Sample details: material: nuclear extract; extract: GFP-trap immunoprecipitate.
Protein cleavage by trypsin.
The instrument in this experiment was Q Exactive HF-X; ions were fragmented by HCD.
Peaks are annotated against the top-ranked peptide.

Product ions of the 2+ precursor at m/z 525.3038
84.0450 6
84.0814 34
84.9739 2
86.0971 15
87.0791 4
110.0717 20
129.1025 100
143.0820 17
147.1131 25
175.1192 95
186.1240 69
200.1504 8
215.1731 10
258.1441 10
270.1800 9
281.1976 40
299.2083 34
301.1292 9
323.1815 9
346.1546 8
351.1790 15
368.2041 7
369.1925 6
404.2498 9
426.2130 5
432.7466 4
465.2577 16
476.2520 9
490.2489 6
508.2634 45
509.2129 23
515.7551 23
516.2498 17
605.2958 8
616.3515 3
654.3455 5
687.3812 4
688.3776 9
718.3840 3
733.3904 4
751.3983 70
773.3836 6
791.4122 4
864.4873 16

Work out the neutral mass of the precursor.
The neutral mass is 1048.593 Da, from (m/z − 1.00728) × 2.

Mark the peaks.
84.0450 = immonium E-H2O, 84.0814 = immonium K-NH3, 86.0971 = immonium L/I, 129.1025 = y1-H2O, 147.1131 = y1, 186.1240 = b2, 258.1441 = y2-H2O, 281.1976 = b3-H2O, 299.2083 = b3, 404.2498 = y3, 432.7466 = y7++, 476.2520 = internal PSYK, 605.2958 = internal PSYKE, 654.3455 = y5, 733.3904 = y6-H2O, 751.3983 = y6, 864.4873 = y7

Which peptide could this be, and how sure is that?
GKLPSYKEK [confident]

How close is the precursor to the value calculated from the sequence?
Calculation gives m/z 525.3031, hence an error of +1.3 ppm.

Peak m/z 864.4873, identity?
mz=864.4873; ion=y7; description=the last 7 residues (LPSYKEK), charge 1+

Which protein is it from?
Cleavage stimulation factor subunit 3 (Cstf3, Q99LI7), residues 113 to 121.

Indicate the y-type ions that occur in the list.
y1, y3, y5, y6 and y7.